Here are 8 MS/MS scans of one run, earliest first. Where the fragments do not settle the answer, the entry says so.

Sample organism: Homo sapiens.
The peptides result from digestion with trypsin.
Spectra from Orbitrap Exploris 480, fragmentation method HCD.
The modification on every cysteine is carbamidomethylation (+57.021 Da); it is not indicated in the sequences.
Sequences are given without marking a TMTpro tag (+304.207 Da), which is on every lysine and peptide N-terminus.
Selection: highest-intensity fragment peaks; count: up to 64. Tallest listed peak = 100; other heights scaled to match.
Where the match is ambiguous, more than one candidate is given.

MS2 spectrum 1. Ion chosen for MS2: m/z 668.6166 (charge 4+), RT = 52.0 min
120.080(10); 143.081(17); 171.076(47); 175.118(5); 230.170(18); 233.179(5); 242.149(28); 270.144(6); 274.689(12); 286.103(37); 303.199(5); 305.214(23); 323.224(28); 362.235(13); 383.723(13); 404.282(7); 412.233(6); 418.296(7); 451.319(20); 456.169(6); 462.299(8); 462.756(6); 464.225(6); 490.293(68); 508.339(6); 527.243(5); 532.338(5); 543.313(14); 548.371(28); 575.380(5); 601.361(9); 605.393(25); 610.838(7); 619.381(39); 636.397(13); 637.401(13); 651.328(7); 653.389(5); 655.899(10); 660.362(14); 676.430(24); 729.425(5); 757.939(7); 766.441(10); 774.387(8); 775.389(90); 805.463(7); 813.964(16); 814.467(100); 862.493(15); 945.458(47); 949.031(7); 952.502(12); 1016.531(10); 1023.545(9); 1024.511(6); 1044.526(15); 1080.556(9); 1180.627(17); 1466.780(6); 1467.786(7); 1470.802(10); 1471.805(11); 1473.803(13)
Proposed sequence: not identified
Observed mass: 2670.437 Da

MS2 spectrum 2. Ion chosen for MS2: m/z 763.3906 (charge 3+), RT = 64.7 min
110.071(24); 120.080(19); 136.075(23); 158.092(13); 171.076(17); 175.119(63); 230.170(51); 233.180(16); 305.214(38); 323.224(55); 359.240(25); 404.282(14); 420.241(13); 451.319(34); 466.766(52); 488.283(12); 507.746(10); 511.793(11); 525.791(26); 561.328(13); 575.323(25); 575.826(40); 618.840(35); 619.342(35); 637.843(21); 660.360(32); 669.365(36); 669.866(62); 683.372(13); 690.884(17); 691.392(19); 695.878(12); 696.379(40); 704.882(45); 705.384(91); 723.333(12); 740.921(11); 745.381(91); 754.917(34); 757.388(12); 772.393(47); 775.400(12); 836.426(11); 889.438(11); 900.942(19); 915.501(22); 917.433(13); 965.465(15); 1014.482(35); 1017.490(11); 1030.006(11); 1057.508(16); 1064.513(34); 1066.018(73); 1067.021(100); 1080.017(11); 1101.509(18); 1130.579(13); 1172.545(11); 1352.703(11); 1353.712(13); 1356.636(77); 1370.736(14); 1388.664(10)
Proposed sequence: GWLRDPSASPGDAGEQ(deam)AIR (99%)
Protein match: Vinculin (VCL, P18206) | Location: 282-300 | Taxon: Homo sapiens | Observed mass: 2287.150 Da
Fragment ions:
* 158.092 = y1-NH3
* 175.119 = y1
* 305.214 = whole tag
* 359.240 = y3
* 466.766 = b5^2
* 488.283 = y4
* 507.746 = y10^2
* 637.843 = b9^2
* 745.381 = y7
* 757.388 = prec-H2O^3
* 772.393 = b12^2
* 836.426 = b14^2
* 900.942 = b15^2
* 915.501 = b5-NH3
* 917.433 = y9
* 965.465 = b16^2
* 1014.482 = y10
* 1101.509 = y11
* 1172.545 = y12
* 1353.712 = b10-H2O
* 1356.636 = y14

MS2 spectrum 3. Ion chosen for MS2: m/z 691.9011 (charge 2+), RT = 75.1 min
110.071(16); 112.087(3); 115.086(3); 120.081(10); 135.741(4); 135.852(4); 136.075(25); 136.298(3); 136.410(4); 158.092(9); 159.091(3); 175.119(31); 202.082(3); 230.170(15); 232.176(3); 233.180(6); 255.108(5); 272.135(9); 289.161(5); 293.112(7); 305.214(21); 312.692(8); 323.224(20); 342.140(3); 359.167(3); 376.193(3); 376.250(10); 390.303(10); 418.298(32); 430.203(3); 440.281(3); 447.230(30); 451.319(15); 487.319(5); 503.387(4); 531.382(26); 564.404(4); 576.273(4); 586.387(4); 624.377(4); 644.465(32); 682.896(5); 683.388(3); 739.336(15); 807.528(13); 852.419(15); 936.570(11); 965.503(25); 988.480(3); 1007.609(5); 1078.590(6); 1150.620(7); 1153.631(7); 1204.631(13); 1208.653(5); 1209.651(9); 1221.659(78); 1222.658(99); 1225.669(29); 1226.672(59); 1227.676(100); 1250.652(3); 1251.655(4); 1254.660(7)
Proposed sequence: unknown
Observed mass: 1381.788 Da

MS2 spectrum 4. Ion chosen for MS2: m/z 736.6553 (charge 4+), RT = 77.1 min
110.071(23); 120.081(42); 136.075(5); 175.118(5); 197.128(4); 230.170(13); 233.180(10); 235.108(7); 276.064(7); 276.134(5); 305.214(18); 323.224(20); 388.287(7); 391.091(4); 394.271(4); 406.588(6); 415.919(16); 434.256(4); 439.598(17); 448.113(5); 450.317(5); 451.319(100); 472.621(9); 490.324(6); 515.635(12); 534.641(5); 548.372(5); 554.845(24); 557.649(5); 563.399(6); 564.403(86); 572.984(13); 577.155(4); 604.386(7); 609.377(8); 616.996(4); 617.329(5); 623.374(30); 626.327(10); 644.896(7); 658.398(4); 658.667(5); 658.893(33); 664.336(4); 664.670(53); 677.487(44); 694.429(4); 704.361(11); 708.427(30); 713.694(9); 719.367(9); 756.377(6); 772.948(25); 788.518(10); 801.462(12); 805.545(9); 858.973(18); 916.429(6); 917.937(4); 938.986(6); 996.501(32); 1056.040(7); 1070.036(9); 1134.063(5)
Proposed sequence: Q(deam)LKEHAVEGDCDFQLLK (99%)
Protein match: Alpha-2-HS-glycoprotein (AHSG, P02765) | Location: 104-120 | Taxon: Homo sapiens | Observed mass: 2942.592 Da
Fragment ions:
* 110.071 = imm H
* 120.081 = imm F
* 276.064 = int. DC
* 276.134 = int. FQ
* 305.214 = whole tag
* 391.091 = int. DCD
* 415.919 = b5^3
* 434.256 = b1
* 439.598 = b6^3
* 448.113 = int. GDCD
* 451.319 = y1
* 472.621 = b7^3
* 490.324 = b3^2
* 515.635 = b8^3
* 534.641 = b9^3
* 554.845 = b4^2
* 564.403 = y2
* 572.984 = b10^3
* 623.374 = b5^2
* 626.327 = b11^3
* 658.893 = b6^2
* 664.670 = b12^3
* 677.487 = y3
* 708.427 = b7^2
* 713.694 = b13^3
* 756.377 = b14^3
* 772.948 = b8^2
* 788.518 = y4-NH3
* 801.462 = b9^2
* 805.545 = y4
* 858.973 = b10^2
* 938.986 = b11^2
* 996.501 = b12^2
* 1070.036 = b13^2
* 1134.063 = b14^2

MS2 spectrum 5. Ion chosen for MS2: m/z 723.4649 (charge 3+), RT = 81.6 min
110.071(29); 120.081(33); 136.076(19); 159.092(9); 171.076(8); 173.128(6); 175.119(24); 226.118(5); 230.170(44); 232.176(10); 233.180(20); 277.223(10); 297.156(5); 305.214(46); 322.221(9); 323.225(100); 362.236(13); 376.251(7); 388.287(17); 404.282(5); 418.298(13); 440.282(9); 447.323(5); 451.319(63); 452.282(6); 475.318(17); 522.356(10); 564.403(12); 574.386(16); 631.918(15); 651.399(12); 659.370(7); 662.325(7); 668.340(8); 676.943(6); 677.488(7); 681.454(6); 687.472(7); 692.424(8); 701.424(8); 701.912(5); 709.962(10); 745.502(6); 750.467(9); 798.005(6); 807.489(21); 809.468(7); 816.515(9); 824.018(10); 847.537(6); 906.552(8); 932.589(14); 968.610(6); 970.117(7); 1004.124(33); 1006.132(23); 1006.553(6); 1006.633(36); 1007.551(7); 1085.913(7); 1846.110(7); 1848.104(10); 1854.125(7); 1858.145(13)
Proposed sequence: GIVLE(me)KVGVEAK (90%)
Protein match: Small ribosomal subunit protein uS12 (RPS23, P62266) | Location: 49-60 | Taxon: Homo sapiens | Observed mass: 2167.373 Da
Fragment ions:
* 305.214 = whole tag
* 362.236 = b1
* 447.323 = a2
* 451.319 = y1
* 475.318 = b2
* 522.356 = y2
* 574.386 = b3
* 631.918 = b6^2
* 651.399 = y3
* 681.454 = b7^2
* 687.472 = b4
* 709.962 = b8^2
* 750.467 = y4
* 798.005 = y9^2
* 807.489 = y5
* 824.018 = b10^2
* 847.537 = y10^2
* 906.552 = y6

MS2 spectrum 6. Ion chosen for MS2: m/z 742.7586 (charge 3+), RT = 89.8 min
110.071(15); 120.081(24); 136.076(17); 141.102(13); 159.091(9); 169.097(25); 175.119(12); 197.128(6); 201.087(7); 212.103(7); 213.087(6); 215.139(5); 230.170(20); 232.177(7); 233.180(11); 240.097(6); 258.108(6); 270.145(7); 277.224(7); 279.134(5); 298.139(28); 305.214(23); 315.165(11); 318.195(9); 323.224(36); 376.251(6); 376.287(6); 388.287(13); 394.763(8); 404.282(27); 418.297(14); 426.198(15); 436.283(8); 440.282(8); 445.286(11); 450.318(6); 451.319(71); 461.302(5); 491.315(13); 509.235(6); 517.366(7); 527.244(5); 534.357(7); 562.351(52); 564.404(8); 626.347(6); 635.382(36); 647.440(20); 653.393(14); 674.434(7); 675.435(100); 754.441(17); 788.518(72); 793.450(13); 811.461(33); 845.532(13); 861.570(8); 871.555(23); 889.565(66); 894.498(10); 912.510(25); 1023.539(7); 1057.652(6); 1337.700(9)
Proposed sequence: VSALLTPAEQTGTW(ox)K (90%)
Protein match: Apolipoprotein B-100 (APOB, P04114) | Location: 1968-1982 | Taxon: Homo sapiens | Observed mass: 2225.254 Da
Fragment ions:
* 141.102 = int. PA-CO
* 159.091 = imm W
* 169.097 = int. PA
* 197.128 = int. LT-H2O
* 201.087 = int. AE
* 215.139 = int. LT
* 240.097 = int. EQ-H2O
* 258.108 = int. EQ
* 270.145 = int. TPA
* 298.139 = int. PAE
* 305.214 = whole tag
* 376.287 = a1
* 404.282 = b1
* 426.198 = int. PAEQ
* 451.319 = y1
* 491.315 = b2
* 527.244 = int. PAEQT
* 534.357 = a3
* 562.351 = b3
* 635.382 = y2-H2O
* 647.440 = a4
* 653.393 = y2
* 675.435 = b4
* 754.441 = y3
* 788.518 = b5
* 793.450 = y4-H2O
* 811.461 = y4
* 861.570 = a6
* 871.555 = b6-H2O
* 889.565 = b6
* 894.498 = y5-H2O
* 912.510 = y5
* 1023.539 = y6-NH3
* 1057.652 = b8
* 1337.700 = y9

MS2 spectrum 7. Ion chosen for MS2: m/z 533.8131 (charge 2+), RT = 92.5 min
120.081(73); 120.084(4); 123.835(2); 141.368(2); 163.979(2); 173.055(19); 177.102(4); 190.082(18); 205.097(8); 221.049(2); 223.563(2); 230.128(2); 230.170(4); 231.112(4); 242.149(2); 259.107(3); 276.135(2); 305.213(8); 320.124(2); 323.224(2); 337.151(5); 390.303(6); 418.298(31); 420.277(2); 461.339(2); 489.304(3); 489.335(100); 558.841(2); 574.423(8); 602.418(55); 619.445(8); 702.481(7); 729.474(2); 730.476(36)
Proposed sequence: LAIQFGN (95%)
Protein match: Biglycan (BGN, P21810) | Location: 359-365 | Taxon: Homo sapiens | Observed mass: 1065.612 Da
Fragment ions:
* 120.081 = imm F
* 173.055 = y2-NH3
* 177.102 = int. FG-CO
* 190.082 = y2
* 205.097 = int. FG
* 242.149 = int. IQ
* 276.135 = int. QF
* 305.213 = whole tag
* 320.124 = y3-NH3
* 337.151 = y3
* 390.303 = a1
* 418.298 = b1
* 461.339 = a2
* 489.335 = b2
* 574.423 = a3
* 602.418 = b3
* 702.481 = a4
* 730.476 = b4

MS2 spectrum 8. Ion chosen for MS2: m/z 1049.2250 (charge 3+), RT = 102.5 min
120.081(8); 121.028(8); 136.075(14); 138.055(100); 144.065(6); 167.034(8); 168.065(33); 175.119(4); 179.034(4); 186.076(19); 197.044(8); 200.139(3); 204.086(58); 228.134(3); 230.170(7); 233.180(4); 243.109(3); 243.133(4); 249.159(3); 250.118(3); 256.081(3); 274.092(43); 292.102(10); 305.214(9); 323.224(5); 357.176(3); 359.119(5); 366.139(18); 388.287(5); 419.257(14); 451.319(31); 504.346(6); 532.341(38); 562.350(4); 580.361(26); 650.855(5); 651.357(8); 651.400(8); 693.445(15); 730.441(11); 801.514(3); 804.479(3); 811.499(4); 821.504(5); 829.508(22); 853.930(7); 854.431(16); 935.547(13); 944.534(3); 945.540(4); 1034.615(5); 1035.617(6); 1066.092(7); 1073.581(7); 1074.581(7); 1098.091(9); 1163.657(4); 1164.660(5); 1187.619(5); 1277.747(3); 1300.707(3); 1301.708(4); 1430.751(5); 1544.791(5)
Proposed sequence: NIPTVN(deam)ENLENYYLEVNQLEK (99%)
Protein match: Lumican (LUM, P51884) | Location: 268-288 | Taxon: Homo sapiens | Observed mass: 3144.653 Da
Fragment ions:
* 136.075 = imm Y
* 305.214 = whole tag
* 357.176 = int. ENL
* 359.119 = int. N(deam)EN
* 419.257 = b1
* 451.319 = y1
* 504.346 = a2
* 532.341 = b2
* 562.350 = y2-H2O
* 580.361 = y2
* 693.445 = y3
* 730.441 = b4
* 801.514 = a5
* 804.479 = y4-NH3
* 811.499 = b5-H2O
* 821.504 = y4
* 829.508 = b5
* 935.547 = y5
* 944.534 = b6
* 1034.615 = y6
* 1035.617 = y6 13C
* 1073.581 = b7
* 1074.581 = b7 13C
* 1163.657 = y7
* 1164.660 = y7 13C
* 1187.619 = b8
* 1300.707 = b9
* 1301.708 = b9 13C